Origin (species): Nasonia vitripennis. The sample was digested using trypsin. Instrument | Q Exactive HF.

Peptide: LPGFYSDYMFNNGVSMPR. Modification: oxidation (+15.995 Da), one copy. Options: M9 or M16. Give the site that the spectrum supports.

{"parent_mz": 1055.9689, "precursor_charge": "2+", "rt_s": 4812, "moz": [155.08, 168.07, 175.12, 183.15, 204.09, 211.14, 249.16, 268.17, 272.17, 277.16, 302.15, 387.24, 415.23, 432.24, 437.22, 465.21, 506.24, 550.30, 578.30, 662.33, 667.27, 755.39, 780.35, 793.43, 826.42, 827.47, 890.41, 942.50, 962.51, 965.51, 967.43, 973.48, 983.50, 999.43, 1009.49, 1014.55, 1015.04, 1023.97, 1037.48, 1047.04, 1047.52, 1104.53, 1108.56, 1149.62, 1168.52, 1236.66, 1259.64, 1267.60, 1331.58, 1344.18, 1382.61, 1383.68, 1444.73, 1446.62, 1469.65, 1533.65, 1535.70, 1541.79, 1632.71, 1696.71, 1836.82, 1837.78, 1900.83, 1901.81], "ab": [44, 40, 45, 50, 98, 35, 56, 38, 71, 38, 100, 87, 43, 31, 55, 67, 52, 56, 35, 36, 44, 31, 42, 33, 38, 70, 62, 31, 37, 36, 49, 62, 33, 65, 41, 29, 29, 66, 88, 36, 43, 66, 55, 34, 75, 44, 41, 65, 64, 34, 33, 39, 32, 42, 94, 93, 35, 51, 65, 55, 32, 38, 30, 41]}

Site assignment: M16 (LPGFYSDYMFNNGVSM[Oxidation]PR). Ion evidence (y4 at 506.24, y8 at 890.41 and y9 at 1037.48) fits M16, not M9.

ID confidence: 99%
Peak labels: 175.12 (y1); 183.15 (a2); 211.14 (b2); 268.17 (b3); 272.17 (y2); 302.15 (internal-PGF); 387.24 (a4); 415.23 (b4); 465.21 (internal-PGFY); 506.24 (y4); 550.30 (a5); 578.30 (b5); 662.33 (y6); 667.27 (internal-PGFYSD); 780.35 (b7); 826.42 (y8-CH4SO); 890.41 (y8); 967.43 (y17-CH4SO 2+); 973.48 (y9-CH4SO); 999.43 (y17 2+); 1023.97 (parent-CH4SO 2+); 1037.48 (y9); 1104.53 (y10-CH4SO); 1168.52 (y10); 1331.58 (y11); 1382.61 (y12-CH4SO); 1446.62 (y12); 1469.65 (y13-CH4SO); 1533.65 (y13); 1632.71 (y14-CH4SO); 1696.71 (y14)